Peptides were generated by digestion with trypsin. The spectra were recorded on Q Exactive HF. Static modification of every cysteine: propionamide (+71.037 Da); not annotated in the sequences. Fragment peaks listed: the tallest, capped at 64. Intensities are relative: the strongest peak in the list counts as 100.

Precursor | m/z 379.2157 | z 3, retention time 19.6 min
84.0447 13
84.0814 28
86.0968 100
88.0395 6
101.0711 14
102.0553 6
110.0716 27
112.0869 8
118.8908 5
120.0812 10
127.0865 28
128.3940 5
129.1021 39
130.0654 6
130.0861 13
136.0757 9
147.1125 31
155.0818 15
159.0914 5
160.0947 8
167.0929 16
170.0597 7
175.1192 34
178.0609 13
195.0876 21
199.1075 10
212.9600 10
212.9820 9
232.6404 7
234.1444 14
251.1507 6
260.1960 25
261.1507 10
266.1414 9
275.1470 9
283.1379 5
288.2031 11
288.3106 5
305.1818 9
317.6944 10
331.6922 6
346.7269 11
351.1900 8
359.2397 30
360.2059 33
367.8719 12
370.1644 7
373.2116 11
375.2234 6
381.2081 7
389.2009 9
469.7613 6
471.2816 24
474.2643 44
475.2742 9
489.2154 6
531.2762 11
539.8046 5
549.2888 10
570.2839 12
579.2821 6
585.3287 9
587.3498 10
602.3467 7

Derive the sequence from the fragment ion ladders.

Precursor: m/z 379.2157; charge: 3+; neutral mass: 1134.625 Da.

For the y series, read from the C-terminus and start from water plus a proton (19.018):
y1 175.1192: +156.1014 = R
y2 288.2031: +113.0839 = L/I
y3 359.2397: +71.0366 = A
y4 474.2643: +115.0246 = D
y5 587.3498: +113.0855 = L/I
Delta mass, final y ion to intact peptide (MH+): 548.28 = residues left unassigned

b ions, from the N-terminus, starting at a proton (1.007):
b2 195.0876: +194.0803 = possibly G + H (order not shown)
b3 351.1900: +156.1024 = R
b5 549.2888: +198.0988 = possibly P + T (order not shown)

Combined: <194.0803>R<198.0988>LDALR. These steps give only the mass of each gap. Mass does not tell L from I, so L stands for either.

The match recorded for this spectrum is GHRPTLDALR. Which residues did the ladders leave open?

- GH: calculated 194.080, observed 194.0803
- PT: calculated 198.100, observed 198.0988
Whole peptide: calculated 1134.626 Da, measured 1134.625.

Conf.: near certain, 99%
Peak assignments: {"imm. L/I": 86.10, "y4+": 474.26, "y1+": 175.12, "y9+++": 360.21, "y3+": 359.24, "imm. H": 110.07, "y8++": 471.28, "b2+": 195.09, "a2+": 167.09, "y2+": 288.20, "prec-H2O+++": 373.21, "b5-H2O+": 531.28, "y5+": 587.35, "internal PT": 199.11, "b5+": 549.29, "b7++": 389.20, "b5++": 275.15, "b5-H2O++": 266.14, "b3+": 351.19, "imm. R-NH3": 112.09, "b6++": 331.69, "imm. D": 88.04, "y9++": 539.80}